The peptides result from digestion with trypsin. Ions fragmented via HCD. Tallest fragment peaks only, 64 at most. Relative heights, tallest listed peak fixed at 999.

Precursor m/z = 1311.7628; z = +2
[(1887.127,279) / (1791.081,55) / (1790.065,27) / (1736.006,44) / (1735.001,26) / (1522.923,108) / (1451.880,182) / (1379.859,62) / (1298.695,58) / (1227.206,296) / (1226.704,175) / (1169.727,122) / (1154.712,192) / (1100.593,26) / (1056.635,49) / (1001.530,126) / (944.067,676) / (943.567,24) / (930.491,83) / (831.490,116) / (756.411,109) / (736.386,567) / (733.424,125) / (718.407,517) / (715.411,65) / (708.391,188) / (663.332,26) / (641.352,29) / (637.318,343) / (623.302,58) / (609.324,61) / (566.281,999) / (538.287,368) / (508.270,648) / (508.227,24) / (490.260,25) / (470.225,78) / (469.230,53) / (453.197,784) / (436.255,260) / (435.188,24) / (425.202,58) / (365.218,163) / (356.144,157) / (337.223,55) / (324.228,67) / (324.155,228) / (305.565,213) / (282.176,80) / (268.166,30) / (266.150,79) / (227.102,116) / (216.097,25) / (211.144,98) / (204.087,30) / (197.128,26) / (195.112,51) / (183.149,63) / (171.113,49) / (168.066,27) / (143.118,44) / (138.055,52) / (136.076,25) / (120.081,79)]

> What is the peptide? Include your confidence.
- AVPPEEIPPAVAPSIPLLLPLPEEK(+6) - 99%

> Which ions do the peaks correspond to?
143.118: a2
171.113: b2
183.149: int. IP-CO
195.112: int. PP
197.128: int. VP
211.144: int. IP
227.102: int. PE
266.150: int. PPA
268.166: b3
282.176: y2
324.155: int. PPE
324.228: int. IPL
337.223: a4
356.144: int. PEE
365.218: b4
436.255: int. PPAVA
453.197: int. PPEE
469.230: int. PEEI
490.260: y4-H2O
508.270: y4
566.281: int. PPEEI
623.302: b6
663.332: int. PPEEIP
708.391: a7
718.407: y6
736.386: b7
831.490: y7
930.491: b9
944.067: y18^2+
1001.530: b10
1100.593: b11
1154.712: y10
1226.704: y23^2+
1227.206: y23^2+ isotope
1451.880: y13
1522.923: y14
1790.065: y17
1791.081: y17 isotope
1887.127: y18

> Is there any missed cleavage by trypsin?
It has none.

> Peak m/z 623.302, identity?
m/z 623.302 is identified as b6, representing the first 6 residues (AVPPEE), charge 1+.

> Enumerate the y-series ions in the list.
y2, y4, y6, y7, y10, y13, y14, y17, y18 and y23.